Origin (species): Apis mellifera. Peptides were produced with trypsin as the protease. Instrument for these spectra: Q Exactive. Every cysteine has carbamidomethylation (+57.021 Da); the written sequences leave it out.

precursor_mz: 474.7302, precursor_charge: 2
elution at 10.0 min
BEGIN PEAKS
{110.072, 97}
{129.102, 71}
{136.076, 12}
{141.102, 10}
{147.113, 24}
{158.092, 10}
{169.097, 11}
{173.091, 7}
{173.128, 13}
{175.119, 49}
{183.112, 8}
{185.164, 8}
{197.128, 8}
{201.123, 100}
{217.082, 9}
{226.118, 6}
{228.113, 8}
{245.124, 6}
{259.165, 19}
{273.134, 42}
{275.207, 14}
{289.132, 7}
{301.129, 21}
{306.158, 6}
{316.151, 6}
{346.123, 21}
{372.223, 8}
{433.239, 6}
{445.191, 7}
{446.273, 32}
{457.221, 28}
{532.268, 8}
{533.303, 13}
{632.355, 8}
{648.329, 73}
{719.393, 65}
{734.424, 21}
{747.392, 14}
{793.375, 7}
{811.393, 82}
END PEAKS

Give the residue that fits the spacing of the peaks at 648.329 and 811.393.
They sit 163.064 apart, and that matches tyrosine (Y) (residue mass 163.063).

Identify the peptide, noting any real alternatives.
HYDSLASR
ID confidence: 0.90
Lower-ranked matches: HYSDLASR (prob. 0.10)

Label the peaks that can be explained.
110.072 imm(H)
136.076 imm(Y)
158.092 y1-NH3
173.128 int. SL-CO
175.119 y1
183.112 int. SL-H2O
201.123 int. SL
245.124 y2-NH3
273.134 a2
301.129 b2
316.151 y6-NH3^2+
446.273 y4
533.303 y5
648.329 y6
793.375 y7-H2O
811.393 y7

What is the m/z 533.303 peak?
m/z 533.303 is due to y5, that is, the last 5 residues (SLASR), charge 1+.